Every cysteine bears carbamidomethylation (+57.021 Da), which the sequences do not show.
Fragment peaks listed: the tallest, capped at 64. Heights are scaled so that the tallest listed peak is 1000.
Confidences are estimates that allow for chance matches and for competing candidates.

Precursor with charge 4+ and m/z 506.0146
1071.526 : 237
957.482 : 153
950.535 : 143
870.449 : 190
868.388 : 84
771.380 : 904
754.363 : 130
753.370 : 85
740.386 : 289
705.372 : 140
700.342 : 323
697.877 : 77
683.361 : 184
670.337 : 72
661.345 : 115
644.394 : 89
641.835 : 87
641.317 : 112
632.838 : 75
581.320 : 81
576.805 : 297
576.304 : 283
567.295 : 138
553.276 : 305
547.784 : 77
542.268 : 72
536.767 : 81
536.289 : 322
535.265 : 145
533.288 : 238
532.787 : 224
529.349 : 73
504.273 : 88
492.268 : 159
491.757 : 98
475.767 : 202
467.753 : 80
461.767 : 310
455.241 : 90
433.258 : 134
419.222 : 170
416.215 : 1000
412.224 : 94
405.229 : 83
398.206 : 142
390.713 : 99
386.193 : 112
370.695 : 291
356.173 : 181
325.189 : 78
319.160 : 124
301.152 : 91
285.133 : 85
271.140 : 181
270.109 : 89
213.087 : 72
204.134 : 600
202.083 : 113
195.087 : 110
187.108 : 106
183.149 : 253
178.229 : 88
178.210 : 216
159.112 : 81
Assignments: 187.108 y_2-NH3 | 195.087 int GH | 202.083 int NS | 204.134 y_2 | 213.087 int PD | 270.109 int PDG | 285.133 int HF | 301.152 y_3-H2O | 319.160 y_3 | 325.189 b_2-NH3 | 356.173 int AFH | 370.695 b_6 2+ | 386.193 y_7 2+ | 398.206 y_4-H2O | 416.215 y_4 | 419.222 b_7 2+ | 455.241 int VAFH | 475.767 b_8 2+ | 532.787 b_9 2+ | 533.288 b_9 2+ isotope | 535.265 y_5-H2O | 536.289 b_4 | 553.276 y_5 | 567.295 b_10-H2O 2+ | 576.304 b_10 2+ | 576.805 b_10 2+ isotope | 661.345 b_12 2+ | 683.361 b_5 | 700.342 y_6 | 740.386 b_6 | 753.370 y_7-H2O | 754.363 y_7-NH3 | 771.380 y_7 | 870.449 y_8 | 950.535 b_8 | 957.482 y_9 | 1071.526 y_10
Rank 1: VK(gg)GHFGPINSVAFHPDGK, secure, 99%
Elemental formula: C92H137N27O25
Intensity explained: 73%
Backbone bonds with an ion: 13 of 17
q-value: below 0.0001
Taxon: Homo sapiens
Neutral mass: 2020.029 Da
Order not shown by the fragments: V1-H4, G17-K18

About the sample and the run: Species of origin: Homo sapiens. Sample details: strain: HEK293T; material: cells; genotype: mysterin RZ finger mutant (H4509A) overexpression; extract: K-ε-GG ubiquitin remnant peptide enrichment. The digesting enzyme was trypsin. MS/MS on Orbitrap Fusion Lumos, fragmentation by HCD.